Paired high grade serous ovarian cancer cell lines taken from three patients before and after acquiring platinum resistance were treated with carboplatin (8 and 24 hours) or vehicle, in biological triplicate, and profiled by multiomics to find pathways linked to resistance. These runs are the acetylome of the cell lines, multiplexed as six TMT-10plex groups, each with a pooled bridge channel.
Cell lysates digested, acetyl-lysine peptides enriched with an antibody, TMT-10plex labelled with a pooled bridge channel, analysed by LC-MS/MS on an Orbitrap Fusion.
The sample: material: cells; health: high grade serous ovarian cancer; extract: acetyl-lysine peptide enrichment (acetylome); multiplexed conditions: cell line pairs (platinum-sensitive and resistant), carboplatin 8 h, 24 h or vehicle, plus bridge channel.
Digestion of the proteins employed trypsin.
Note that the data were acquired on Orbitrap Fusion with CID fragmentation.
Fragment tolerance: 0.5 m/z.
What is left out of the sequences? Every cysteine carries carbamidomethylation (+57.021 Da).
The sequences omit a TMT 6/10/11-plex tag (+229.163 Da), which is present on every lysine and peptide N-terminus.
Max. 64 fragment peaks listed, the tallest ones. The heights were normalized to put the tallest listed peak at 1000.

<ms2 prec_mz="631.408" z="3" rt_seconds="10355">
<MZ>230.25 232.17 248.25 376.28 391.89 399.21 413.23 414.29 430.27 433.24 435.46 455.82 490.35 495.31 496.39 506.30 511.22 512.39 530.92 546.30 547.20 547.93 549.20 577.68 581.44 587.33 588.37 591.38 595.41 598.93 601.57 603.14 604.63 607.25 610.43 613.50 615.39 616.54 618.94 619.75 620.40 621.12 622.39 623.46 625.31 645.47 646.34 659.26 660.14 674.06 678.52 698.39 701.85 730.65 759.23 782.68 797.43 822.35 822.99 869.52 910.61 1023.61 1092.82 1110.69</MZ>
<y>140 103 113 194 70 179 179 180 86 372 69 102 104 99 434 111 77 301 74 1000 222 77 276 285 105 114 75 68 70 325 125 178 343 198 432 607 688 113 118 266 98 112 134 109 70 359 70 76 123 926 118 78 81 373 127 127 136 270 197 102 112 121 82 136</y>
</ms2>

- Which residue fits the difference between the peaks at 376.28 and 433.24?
  The separation is 56.96, consistent with glycine (G) at residue mass 57.02.

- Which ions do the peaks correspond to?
  376.28: y1 | 433.24: y2 | 546.30: y3 | 645.47: y4 | 782.68: y5 | 391.89: y5²⁺ | 869.52: y6 | 435.46: y6²⁺ | 698.39: b4 | 797.43: b5 | 910.61: b6 | 455.82: b6²⁺ | 1023.61: b7 | 512.39: b7²⁺ | 1110.69: b8 | 674.06: b10²⁺ | 730.65: b11²⁺ | 759.23: b12²⁺ | 615.39: b9-H2O²⁺ | 399.21: y9³⁺ or b5²⁺ | 547.20: y3 M+1 | 646.34: y4 M+1

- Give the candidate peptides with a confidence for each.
  LNLQVLLSHVLGK 0.99

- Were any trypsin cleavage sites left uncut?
  None.

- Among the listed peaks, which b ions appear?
  b4, b5, b6, b7, b8, b10, b11 and b12.

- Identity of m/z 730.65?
  Identity of m/z 730.65: b11²⁺ - the first 11 residues (LNLQVLLSHVL), charge 2+.

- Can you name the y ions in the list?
  y1, y2, y3, y4, y5 and y6.